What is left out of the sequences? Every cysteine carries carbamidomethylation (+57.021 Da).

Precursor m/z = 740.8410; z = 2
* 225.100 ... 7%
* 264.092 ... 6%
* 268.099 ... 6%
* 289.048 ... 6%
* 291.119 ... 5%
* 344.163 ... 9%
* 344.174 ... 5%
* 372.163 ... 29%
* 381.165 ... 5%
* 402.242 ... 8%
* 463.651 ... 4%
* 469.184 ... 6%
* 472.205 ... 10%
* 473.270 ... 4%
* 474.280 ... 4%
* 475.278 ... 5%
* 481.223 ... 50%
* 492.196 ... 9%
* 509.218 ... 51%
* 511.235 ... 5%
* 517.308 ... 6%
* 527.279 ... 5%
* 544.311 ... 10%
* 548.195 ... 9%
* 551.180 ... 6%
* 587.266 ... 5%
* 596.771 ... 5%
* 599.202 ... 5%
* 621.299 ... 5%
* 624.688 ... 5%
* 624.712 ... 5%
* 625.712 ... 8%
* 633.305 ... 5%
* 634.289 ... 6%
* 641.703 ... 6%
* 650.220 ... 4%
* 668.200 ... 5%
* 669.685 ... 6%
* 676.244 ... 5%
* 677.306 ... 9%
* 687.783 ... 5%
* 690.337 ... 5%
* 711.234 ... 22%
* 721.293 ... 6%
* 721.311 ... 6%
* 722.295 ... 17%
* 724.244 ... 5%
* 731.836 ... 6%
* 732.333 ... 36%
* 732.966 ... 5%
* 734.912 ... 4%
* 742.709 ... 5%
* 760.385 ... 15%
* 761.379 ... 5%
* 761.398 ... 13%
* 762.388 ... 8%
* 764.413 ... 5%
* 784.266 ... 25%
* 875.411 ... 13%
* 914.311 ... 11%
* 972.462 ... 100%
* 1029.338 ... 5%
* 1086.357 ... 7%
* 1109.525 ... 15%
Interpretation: no peptide assigned
Measured neutral mass: 1479.667 Da

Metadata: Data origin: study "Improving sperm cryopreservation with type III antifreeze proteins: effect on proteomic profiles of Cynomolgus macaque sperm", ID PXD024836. Recorded for this sample: organism: Macaca fascicularis; material: sperm. The digesting enzyme was trypsin. The instrument was timsTOF Pro.